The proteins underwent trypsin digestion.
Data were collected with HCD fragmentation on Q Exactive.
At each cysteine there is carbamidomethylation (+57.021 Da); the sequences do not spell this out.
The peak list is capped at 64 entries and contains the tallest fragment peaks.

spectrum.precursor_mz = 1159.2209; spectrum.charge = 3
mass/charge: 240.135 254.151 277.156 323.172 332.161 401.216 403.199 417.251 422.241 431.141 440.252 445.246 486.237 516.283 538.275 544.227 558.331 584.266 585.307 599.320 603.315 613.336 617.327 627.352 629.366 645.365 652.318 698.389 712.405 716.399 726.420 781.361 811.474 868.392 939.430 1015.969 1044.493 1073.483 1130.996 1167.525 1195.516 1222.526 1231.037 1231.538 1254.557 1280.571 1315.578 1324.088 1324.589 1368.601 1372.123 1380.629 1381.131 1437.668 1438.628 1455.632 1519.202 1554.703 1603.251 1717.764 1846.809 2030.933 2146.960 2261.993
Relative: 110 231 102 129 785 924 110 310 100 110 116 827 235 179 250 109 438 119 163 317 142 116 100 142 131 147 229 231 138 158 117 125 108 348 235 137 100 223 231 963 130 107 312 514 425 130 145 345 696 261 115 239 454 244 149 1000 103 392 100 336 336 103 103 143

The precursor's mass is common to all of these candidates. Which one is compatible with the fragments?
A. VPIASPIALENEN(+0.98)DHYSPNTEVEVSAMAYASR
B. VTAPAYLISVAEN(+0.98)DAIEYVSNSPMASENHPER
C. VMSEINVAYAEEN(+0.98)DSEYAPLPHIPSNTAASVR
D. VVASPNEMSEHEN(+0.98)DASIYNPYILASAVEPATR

Candidate B, VTAPAYLISVAEN(+0.98)DAIEYVSNSPMASENHPER.

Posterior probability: 0.99
Marked peaks: int(APA) (240.14); b3-H2O (254.15); int(YL) (277.16); int(PAY) (332.16); y3 (401.22); int(APAY) (403.20); b5-H2O (422.24); int(AEN(+0.98)D) (431.14); b5 (440.25); int(PAYL) (445.25); y4 (538.28); int(PAYLI) (558.33); y10++ (584.27); b6-H2O (585.31); b6 (603.32); int(PAYLIS) (645.37); y5 (652.32); b7-H2O (698.39); b7 (716.40); y6 (781.36); b8-H2O (811.47); y7 (868.39); y8 (939.43); y18++ (1015.97); y19++ (1073.48); y20++ (1131.00); y10 (1167.53); y21++ (1195.52); y22-NH3++ (1222.53); y22++ (1231.04); y22++ isotope (1231.54); y11 (1254.56); y23++ (1280.57); y24-NH3++ (1315.58); y24++ (1324.09); y24++ isotope (1324.59); y12 (1368.60); y25-NH3++ (1372.12); y25++ (1380.63); y25++ isotope (1381.13); y13 (1455.63); y14 (1554.70); y15 (1717.76); y16 (1846.81); y18 (2030.93)